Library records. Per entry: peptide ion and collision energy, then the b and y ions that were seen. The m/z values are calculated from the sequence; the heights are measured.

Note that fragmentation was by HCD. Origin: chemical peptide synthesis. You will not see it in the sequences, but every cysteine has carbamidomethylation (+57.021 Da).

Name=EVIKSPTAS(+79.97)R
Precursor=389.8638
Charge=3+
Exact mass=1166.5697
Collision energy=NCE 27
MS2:
(175.119,999) y1
(207.081,120) y3 2+
(229.118,260) b2
(306.131,190) y5 2+
(342.117,170) y2
(413.154,210) y3
(470.237,320) y8 2+
(514.202,430) y4
(611.255,320) y5
(698.287,470) y6

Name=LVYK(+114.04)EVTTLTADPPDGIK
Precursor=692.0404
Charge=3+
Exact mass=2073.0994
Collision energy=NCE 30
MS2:
(147.113,60) y1
(213.160,130) b2
(313.679,50) y6 2+
(317.218,40) y3
(376.223,10) b3
(474.263,10) b7 2+
(529.298,50) y5
(618.361,20) b4
(626.351,999) y6
(741.378,130) y7
(747.404,30) b5
(812.415,110) y8
(846.472,40) b6
(849.949,20) y15 2+
(913.463,190) y9
(931.481,40) y16 2+
(947.520,30) b7
(1026.547,40) y10
(1048.567,40) b8
(1127.594,30) y11
(1161.651,10) b9
(1228.642,20) y12

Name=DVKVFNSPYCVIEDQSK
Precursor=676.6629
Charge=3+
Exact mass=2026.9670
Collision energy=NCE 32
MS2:
(147.113,70) y1
(215.103,120) b2
(234.145,170) y2
(343.198,50) b3
(352.192,20) b6 2+
(360.182,50) y6 2+
(362.203,190) y3
(395.708,60) b7 2+
(442.266,170) b4
(444.235,40) b8 2+
(477.230,420) y4
(489.732,60) y8 2+
(525.766,30) b9 2+
(589.334,90) b5
(605.782,10) b10 2+
(606.273,679) y5
(619.790,130) y10 2+
(655.316,10) b11 2+
(663.306,30) y11 2+
(703.377,120) b6
(719.357,999) y6
(790.409,300) b7
(818.425,529) y7
(887.462,20) b8
(907.443,20) y15 2+
(978.456,420) y8
(1050.526,100) b9
(1141.519,120) y9
(1210.556,50) b10
(1238.572,60) y10
(1309.625,20) b11

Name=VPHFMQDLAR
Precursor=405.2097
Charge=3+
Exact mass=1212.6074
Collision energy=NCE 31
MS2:
(175.119,519) y1
(180.124,10) y3 2+
(197.128,50) b2
(241.132,40) b4 2+
(246.156,649) y2
(306.652,10) b5 2+
(334.187,300) b3
(359.240,999) y3
(428.195,20) b7 2+
(474.267,929) y4
(481.256,300) b4
(509.250,519) y8 2+
(557.777,160) y9 2+
(602.326,350) y5
(612.296,140) b5
(733.366,450) y6
(855.382,50) b7
(880.435,889) y7
(1017.493,80) y8

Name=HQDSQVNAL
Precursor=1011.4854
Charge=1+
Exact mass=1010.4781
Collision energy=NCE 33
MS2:
(266.125,999) b2
(381.152,539) b3
(468.184,340) b4
(596.242,709) b5
(695.311,739) b6
(809.354,460) b7
(880.391,340) b8

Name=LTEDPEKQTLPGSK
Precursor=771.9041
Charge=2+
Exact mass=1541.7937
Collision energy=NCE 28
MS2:
(147.113,60) y1
(215.139,150) b2
(234.145,80) y2
(291.166,70) y3
(388.219,999) y4
(429.756,20) y8 2+
(459.209,130) b4
(501.303,70) y5
(542.803,460) y10 2+
(600.317,200) y11 2+
(602.351,70) y6
(664.838,140) y12 2+
(685.304,40) b6
(715.362,210) y13 2+
(730.409,80) y7
(813.399,20) b7
(858.504,70) y8
(941.457,60) b8
(987.547,30) y9
(1042.505,90) b9
(1084.600,350) y10
(1155.589,290) b10
(1199.627,70) y11
(1328.669,70) y12

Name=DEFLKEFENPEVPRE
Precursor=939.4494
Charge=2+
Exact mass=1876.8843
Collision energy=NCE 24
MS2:
(245.077,190) b2
(304.162,20) y2
(392.145,609) b3
(401.214,999) y3
(500.283,220) y4
(505.229,240) b4
(629.325,30) y5
(633.324,50) b5
(687.338,310) y11 2+
(726.378,500) y6
(743.880,190) y12 2+
(762.367,250) b6
(817.415,290) y13 2+
(840.421,380) y7
(865.923,90) b14 2+
(881.936,280) y14 2+
(909.435,120) b7
(969.464,190) y8
(1038.478,180) b8
(1116.532,310) y9
(1152.521,110) b9
(1245.575,260) y10
(1373.670,40) y11
(1378.616,10) b11

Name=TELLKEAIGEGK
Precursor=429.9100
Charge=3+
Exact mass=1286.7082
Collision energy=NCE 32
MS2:
(147.113,150) y1
(204.134,829) y2
(231.098,789) b2
(252.145,30) y5 2+
(333.177,90) y3
(344.182,180) b3
(390.198,999) y4
(416.232,460) y8 2+
(457.266,40) b4
(472.774,240) y9 2+
(503.282,330) y5
(529.316,190) y10 2+
(574.320,410) y6
(593.838,90) y11 2+
(703.362,609) y7
(714.403,50) b6
(785.440,80) b7
(831.457,420) y8
(944.541,100) y9

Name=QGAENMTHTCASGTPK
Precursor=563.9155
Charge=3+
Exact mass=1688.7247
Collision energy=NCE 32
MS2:
(147.113,160) y1
(186.087,110) b2
(244.166,999) y2
(257.124,70) b3
(345.213,40) y3
(386.167,20) b4
(402.235,50) y4
(411.195,30) y8 2+
(479.724,360) y9 2+
(489.267,110) y5
(530.248,340) y10 2+
(560.304,160) y6
(595.768,340) y11 2+
(652.790,420) y12 2+
(717.311,170) y13 2+
(720.334,220) y7
(723.790,30) b14 2+
(752.830,110) y14 2+
(772.317,90) b15 2+
(781.340,160) y15 2+
(821.382,410) y8
(958.441,160) y9
(1059.489,60) y10

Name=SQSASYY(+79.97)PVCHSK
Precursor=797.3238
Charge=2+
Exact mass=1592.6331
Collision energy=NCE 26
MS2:
(216.098,649) b2
(234.145,60) y2
(303.130,310) b3
(371.204,70) y3
(531.234,110) y4
(610.744,220) y9 2+
(624.262,60) b6
(646.263,230) y10 2+
(689.779,729) y11 2+
(727.356,949) y6
(867.292,260) b7
(970.385,529) y7
(1133.449,539) y8
(1220.481,999) y9
(1291.518,350) y10
(1360.503,80) b11
(1378.550,549) y11

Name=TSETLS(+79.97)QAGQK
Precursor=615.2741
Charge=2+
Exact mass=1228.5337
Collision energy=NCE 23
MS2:
(147.113,400) y1
(189.087,509) b2
(318.130,340) b3
(332.193,300) y3
(403.230,190) y4
(419.177,260) b4
(521.234,579) y9 2+
(531.289,140) y5
(532.261,200) b5
(564.750,200) y10 2+
(698.287,859) y6
(811.371,380) y7
(912.419,999) y8
(1041.461,370) y9

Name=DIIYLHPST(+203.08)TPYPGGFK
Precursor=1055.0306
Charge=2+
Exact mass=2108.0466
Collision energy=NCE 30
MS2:
(147.113,30) y1
(229.118,190) b2
(294.181,30) y2
(342.202,509) b3
(351.203,30) y3
(505.266,999) b4
(618.350,220) b5
(746.359,50) y12 2+
(755.409,400) b6
(765.393,230) y7
(866.441,50) y8
(1354.652,180) y11
(1491.711,50) y12

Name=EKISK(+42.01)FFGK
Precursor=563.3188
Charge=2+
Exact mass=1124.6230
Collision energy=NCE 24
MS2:
(147.113,70) y1
(204.134,190) y2
(258.145,130) b2
(351.203,140) y3
(371.229,320) b3
(434.750,40) y7 2+
(458.261,30) b4
(498.271,200) y4
(498.797,300) y8 2+
(628.366,40) b5
(668.377,140) y5
(755.409,829) y6
(775.435,40) b6
(868.493,999) y7
(922.503,50) b7
(979.525,50) b8

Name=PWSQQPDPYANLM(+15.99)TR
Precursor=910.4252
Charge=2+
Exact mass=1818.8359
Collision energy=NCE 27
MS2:
(175.119,20) y1
(276.167,20) y2
(284.139,300) b2
(371.171,140) b3
(423.202,30) y3
(491.245,10) y8 2+
(499.230,150) b4
(536.286,20) y4
(597.285,30) y10 2+
(627.289,450) b5
(650.329,60) y5
(661.314,20) y11 2+
(721.366,50) y6
(724.341,20) b6
(725.343,20) y12 2+
(768.859,20) y13 2+
(839.368,180) b7
(861.899,50) y14 2+
(884.429,20) y7
(981.482,569) y8
(1096.509,60) y9
(1099.484,20) b9
(1170.521,20) b10
(1193.562,999) y10
(1321.620,120) y11
(1449.679,50) y12
(1536.711,180) y13